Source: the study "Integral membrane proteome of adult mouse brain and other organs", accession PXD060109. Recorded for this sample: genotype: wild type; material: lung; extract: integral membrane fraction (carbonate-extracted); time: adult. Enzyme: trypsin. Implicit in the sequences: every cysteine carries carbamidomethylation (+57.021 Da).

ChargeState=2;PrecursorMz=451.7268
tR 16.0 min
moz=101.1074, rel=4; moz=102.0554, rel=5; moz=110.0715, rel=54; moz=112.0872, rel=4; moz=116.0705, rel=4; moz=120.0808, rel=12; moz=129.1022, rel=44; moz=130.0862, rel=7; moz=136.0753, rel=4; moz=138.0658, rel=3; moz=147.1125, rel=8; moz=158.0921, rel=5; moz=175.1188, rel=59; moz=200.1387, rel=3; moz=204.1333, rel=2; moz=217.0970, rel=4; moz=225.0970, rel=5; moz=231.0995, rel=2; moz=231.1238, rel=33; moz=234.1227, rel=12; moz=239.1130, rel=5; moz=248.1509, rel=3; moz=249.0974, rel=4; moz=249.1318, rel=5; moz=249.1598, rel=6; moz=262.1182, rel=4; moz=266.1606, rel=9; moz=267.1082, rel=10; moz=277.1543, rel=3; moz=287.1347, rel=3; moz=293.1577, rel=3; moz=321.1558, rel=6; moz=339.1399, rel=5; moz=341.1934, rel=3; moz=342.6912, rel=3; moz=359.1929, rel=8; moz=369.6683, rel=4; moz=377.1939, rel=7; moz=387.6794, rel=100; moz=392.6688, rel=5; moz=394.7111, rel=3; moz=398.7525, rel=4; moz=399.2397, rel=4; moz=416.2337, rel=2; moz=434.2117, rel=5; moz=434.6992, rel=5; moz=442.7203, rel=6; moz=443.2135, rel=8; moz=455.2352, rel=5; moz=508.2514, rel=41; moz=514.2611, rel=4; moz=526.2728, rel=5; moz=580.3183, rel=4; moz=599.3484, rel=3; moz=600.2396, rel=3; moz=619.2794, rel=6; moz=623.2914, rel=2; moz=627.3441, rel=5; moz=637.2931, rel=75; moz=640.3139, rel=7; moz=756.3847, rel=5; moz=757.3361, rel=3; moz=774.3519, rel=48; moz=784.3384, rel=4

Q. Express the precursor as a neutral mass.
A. Neutral mass: 901.439 Da; formula: (m/z − 1.00728) × 2.

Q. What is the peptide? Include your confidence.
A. KHEGFER
Certainty: 99%

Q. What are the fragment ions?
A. {"101.1074": "a1+", "102.0554": "immonium E", "110.0715": "immonium H", "112.0872": "immonium R-NH3", "120.0808": "immonium F", "158.0921": "y1-NH3+", "175.1188": "y1+", "239.1130": "HE-CO internal", "248.1509": "b2-H2O+", "249.0974": "HE-H2O internal", "249.1318": "b2-NH3+", "266.1606": "b2+", "267.1082": "HE internal", "287.1347": "y2-NH3+", "377.1939": "b3-H2O+", "387.6794": "y6++", "434.2117": "b4-H2O+", "442.7203": "parent-H2O++", "443.2135": "parent-NH3++", "508.2514": "y4+", "619.2794": "y5-H2O+", "637.2931": "y5+", "774.3519": "y6+"}

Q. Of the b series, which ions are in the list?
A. b2.

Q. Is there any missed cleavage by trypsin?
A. The missed-cleavage count is 1, with no cut after K1.

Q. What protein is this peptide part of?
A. Spectrin alpha chain, non-erythrocytic 1 (Sptan1, P16546), residues 1274 to 1280.